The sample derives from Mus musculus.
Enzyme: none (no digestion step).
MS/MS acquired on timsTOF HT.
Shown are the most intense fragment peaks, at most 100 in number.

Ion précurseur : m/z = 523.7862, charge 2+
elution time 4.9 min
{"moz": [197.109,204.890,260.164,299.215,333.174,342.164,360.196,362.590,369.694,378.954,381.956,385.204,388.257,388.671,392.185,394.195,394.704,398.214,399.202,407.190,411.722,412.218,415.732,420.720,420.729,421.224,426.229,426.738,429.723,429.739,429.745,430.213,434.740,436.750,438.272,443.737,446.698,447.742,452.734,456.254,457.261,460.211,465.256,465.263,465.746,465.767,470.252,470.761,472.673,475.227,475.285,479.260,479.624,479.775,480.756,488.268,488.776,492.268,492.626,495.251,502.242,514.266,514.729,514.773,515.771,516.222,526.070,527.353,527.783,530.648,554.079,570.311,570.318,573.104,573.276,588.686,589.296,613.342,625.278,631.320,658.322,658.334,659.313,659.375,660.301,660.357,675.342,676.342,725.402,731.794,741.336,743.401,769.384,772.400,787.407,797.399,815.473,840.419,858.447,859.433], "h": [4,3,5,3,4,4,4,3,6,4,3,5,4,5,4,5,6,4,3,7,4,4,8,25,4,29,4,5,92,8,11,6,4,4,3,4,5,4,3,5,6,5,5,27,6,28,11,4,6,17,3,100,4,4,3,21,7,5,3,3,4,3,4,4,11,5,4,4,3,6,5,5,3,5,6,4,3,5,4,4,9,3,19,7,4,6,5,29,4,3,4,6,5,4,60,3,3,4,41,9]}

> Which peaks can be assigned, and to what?
260.164 y3
385.204 b8-H2O++
388.257 y4
398.214 int. GRSP
420.720 b9-H2O++
429.723 b9++
436.750 y9++
470.252 b10-H2O++
475.227 b5
475.285 y5
479.260 b10++
514.773 prec-H2O++
631.320 a7
659.313 b7
659.375 y7
787.407 b8
815.473 y8
858.447 b9

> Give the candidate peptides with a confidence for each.
SSGRSPSKAVA, probability 99%

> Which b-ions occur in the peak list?
b5, b7, b8, b9 and b10.